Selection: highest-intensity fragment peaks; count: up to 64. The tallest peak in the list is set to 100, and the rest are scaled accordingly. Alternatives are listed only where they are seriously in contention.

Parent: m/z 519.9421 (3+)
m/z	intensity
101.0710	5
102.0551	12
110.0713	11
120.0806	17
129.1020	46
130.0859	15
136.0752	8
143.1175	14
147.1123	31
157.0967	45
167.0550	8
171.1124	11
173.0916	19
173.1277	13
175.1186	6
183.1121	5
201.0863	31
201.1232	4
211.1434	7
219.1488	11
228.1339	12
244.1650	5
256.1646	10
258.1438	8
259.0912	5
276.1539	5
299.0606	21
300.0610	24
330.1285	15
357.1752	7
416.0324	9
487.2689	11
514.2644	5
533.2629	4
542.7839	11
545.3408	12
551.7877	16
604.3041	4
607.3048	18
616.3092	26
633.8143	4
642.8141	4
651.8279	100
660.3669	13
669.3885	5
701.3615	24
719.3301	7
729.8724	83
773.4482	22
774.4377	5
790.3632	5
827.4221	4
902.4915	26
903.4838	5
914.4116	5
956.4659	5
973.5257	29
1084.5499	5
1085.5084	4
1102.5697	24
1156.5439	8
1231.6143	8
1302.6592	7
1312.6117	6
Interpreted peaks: 147.1123 -> y1 +K; 276.1539 -> y2 +E; 545.3408 -> y4 +RL; 660.3669 -> y5 +D; 773.4482 -> y6 +L; 902.4915 -> y7 +E; 973.5257 -> y8 +A; 487.2689 -> y8++; 1102.5697 -> y9 +E; 551.7877 -> y9++; 1231.6143 -> y10 +E; 616.3092 -> y10++; 1302.6592 -> y11 +A; 651.8279 -> y11++; 701.3615 -> y12++ +V; 729.8724 -> y13++ +G; 157.0967 -> b2 +VG; 256.1646 -> b3 +V; 130.0859 -> y1-NH3; 258.1438 -> y2-H2O; 1084.5499 -> y9-H2O; 542.7839 -> y9-H2O++; 607.3048 -> y10-H2O++; 129.1020 -> a2; 514.2644 -> precursor-NH3+++; 143.1175 -> int. VA-CO; 171.1124 -> int. VA; 173.0916 -> int. AE-CO; 201.0863 -> int. AE; 228.1339 -> int. GVA; 259.0912 -> int. EE; 330.1285 -> int. AEE; 357.1752 -> int. GVAE; 102.0551 -> immonium E
Peptide: VGVAEEAELDRLEK
P(correct): 0.99
Molecular formula: C66H112N18O25
Precursor error: -0.1 ppm
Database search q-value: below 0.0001
Measured neutral mass: 1556.804 Da
Residues whose order the peaks leave open: R11-L12

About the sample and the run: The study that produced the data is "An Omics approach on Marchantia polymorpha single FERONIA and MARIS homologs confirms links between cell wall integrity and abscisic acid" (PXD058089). The sample originates from Marchantia polymorpha. The sample: run type: fraction series; material: thallus with rhizoids; pooled conditions: Tak-1, Tak-2, Mpfer-1, Mpmri-1; extract: strong cation exchange fractionation; fraction: SCX fraction 8. The peptides result from digestion with trypsin. Acquisition details: instrument Q Exactive Plus, fragmentation HCD.